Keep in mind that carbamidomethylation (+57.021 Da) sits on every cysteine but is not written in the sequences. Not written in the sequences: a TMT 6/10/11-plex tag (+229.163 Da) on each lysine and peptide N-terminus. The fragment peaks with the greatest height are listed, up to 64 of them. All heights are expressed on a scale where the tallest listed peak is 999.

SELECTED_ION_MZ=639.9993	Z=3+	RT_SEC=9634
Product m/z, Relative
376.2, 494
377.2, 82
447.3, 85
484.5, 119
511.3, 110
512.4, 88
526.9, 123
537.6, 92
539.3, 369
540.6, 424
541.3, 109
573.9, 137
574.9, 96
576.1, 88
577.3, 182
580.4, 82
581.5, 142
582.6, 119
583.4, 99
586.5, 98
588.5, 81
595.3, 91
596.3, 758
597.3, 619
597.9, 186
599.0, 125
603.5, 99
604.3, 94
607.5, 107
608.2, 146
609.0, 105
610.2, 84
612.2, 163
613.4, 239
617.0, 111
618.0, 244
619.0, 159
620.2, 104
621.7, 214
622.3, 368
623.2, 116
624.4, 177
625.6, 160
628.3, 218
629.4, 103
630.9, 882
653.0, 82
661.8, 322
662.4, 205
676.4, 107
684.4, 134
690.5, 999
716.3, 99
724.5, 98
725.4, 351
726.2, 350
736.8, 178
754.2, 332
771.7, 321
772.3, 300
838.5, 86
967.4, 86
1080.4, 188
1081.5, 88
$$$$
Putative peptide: SW[Trp->Kynurenin]DSEEILEGYK
Confidence: 0.50
Precursor neutral mass: 1916.976 Da
Matched peaks:
376.2	y1
539.3	y2
596.3	y3
725.4	y4
838.5	y5
622.3	b3
967.4	b6
484.5	b6²⁺
1080.4	b7
661.8	b9²⁺
690.5	b10²⁺
771.7	b11²⁺
588.5	b8-H2O²⁺
540.6	b7²⁺ or y7²⁺
377.2	y1 M+1
623.2	b3 M+1
1081.5	b7 M+1

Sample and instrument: Source organism: Mus musculus. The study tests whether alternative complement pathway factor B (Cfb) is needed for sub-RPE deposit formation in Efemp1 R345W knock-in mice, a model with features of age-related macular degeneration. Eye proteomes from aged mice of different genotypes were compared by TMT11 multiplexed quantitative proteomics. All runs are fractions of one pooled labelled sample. The peptides result from digestion with trypsin. Acquired on Orbitrap Fusion Lumos with CID. Low-resolution MS/MS; allow 0.5 m/z on fragment masses.